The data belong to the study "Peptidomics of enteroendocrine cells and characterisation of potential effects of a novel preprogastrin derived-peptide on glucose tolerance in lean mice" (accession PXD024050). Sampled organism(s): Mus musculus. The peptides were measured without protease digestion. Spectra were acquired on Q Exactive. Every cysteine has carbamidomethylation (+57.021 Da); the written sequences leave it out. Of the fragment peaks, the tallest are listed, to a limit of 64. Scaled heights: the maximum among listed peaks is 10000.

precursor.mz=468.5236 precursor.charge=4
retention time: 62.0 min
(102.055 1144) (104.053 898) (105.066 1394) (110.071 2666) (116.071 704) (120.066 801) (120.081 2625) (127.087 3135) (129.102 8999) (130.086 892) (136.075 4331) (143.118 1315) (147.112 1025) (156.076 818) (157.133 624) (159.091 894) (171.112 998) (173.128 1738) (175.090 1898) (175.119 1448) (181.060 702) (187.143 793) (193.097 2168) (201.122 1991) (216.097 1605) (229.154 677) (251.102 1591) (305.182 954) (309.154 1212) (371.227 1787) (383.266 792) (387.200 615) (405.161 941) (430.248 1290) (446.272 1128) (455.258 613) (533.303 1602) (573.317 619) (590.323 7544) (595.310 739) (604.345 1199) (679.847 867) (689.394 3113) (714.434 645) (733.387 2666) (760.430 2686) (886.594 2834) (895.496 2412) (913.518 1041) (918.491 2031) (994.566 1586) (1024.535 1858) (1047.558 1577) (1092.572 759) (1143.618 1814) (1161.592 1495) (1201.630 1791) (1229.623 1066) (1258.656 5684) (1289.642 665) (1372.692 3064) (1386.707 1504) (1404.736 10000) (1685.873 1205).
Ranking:
  SQGKVLQATVVAVGSGGKGK (good)
Modifications: none
Precursor mass error: +0.9 ppm
Cleavages seen: 9 of 19
Order not fixed by the main ion series: S1-Q2, G3-T9, G16-G19
Ion assignments: 147.112 y1+ | 446.272 y5+ | 533.303 y6+ | 590.323 y7+ | 689.394 y8+ | 760.430 y9+ | 430.248 y10++ | 216.097 b2+ | 913.518 b9+ | 129.102 y1-H2O+ | 130.086 y1-NH3+ | 895.496 b9-H2O+ | 994.566 b10-H2O+ | 371.227 ATVV internal